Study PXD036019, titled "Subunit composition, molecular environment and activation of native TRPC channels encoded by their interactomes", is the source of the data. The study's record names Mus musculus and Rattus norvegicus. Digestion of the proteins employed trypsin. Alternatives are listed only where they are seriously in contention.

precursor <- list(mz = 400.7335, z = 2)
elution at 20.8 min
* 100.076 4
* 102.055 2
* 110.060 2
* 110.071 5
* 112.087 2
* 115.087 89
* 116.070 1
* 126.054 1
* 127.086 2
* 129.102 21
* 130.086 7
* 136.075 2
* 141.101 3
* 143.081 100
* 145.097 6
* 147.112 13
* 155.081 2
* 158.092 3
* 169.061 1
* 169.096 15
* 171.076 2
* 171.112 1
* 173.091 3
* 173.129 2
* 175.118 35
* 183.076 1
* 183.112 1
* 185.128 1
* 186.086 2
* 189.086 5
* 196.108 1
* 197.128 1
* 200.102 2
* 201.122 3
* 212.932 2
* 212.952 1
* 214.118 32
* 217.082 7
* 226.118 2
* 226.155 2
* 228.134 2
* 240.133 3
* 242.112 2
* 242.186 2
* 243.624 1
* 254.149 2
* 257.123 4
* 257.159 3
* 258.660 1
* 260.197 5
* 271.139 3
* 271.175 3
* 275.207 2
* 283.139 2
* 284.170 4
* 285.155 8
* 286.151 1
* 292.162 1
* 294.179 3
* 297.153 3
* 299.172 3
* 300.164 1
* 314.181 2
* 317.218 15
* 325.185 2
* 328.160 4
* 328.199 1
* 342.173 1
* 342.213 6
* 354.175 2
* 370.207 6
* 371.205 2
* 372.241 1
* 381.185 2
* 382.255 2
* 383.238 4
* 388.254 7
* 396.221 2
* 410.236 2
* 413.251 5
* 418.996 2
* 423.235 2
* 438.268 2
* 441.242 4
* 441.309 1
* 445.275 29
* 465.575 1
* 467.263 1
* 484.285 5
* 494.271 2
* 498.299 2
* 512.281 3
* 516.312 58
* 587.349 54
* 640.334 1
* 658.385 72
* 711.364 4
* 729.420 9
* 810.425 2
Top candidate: AAAAAGAGLK [high, 99%]
PTMs: none
Elemental formula: C34H61N11O11
Theoretical neutral mass: 799.4552 Da
Error: -3.4 ppm
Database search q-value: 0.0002
Protein match: AHNAK nucleoprotein 2 (Ahnak2, A0A7N9VR94)
Protein's organism: Mus musculus
Residues whose order the peaks leave open: none
Assigned peaks:
* 143.081 = b2
* 115.087 = a2
* 658.385 = y8
* 516.312 = y6
* 587.349 = y7
* 214.118 = b3
* 445.275 = y5
* 129.102 = y1-H2O
* 317.218 = y3
* 147.112 = y1
* 729.420 = y9
* 285.155 = b4
* 130.086 = y1-NH3
* 388.254 = y4
* 260.197 = y2
* 257.123 = int. AGAG
* 257.159 = a4
* 294.179 = y7 2+
* 271.139 = int. AAAG
* 299.172 = int. GAGL
* 186.086 = int. GAG
* 200.102 = int. AAG
* 242.186 = y2-H2O
* 258.660 = y6 2+
* 171.112 = int. GL
* 196.108 = b3-H2O